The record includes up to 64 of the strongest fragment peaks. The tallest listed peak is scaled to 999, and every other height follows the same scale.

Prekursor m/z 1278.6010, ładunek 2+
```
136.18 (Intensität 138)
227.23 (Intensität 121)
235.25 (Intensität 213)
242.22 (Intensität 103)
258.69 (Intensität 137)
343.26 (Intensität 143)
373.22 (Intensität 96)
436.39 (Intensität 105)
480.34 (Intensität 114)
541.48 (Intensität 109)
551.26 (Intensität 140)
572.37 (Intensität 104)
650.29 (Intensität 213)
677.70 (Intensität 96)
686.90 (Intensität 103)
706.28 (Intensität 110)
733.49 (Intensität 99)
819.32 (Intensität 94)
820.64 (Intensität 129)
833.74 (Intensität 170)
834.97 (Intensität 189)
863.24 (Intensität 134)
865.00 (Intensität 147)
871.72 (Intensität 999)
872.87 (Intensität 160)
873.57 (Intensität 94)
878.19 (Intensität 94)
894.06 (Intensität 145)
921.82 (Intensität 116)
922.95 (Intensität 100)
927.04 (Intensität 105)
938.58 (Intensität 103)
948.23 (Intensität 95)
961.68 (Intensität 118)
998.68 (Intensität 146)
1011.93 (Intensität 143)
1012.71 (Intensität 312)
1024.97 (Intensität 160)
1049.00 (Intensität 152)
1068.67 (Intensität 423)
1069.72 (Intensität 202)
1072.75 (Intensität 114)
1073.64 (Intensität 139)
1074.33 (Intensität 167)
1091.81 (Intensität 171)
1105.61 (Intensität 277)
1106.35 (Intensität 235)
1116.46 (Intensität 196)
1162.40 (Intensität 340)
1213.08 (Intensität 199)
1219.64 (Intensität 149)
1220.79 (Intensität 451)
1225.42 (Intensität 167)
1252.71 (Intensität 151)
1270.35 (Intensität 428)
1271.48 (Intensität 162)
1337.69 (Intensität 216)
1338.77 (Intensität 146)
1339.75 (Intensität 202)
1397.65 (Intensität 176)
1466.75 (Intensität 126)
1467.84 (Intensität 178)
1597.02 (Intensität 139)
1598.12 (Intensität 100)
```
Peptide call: YALGEGIEKEEGPDFAAEVASMSR [99%]
Explained intensity: 19%; Bonds covered: 8 of 23; Taxon: Methylorubrum extorquens; Observed mass: 2555.187 Da; Order not shown by the fragments: Y1-A2, L3-I7, E8-K9, G12-D14, F15-V19, S21-R24
Peak labels:
235.25	b2
480.34	y4
551.26	y5
927.04	y17++
961.68	b9
1068.67	y10
1069.72	y10 isotope
1073.64	b10-NH3
1219.64	b11
1337.69	y13
1338.77	y13 isotope
1466.75	y14

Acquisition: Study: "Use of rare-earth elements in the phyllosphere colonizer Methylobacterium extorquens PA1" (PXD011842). Species sampled: Methylorubrum extorquens PA1. The sample: strain: PA1; material: bacterial cells. Digestion of the proteins employed trypsin. MS/MS on Orbitrap Fusion, fragmentation by HCD. Fragment m/z values are accurate only to about 0.5.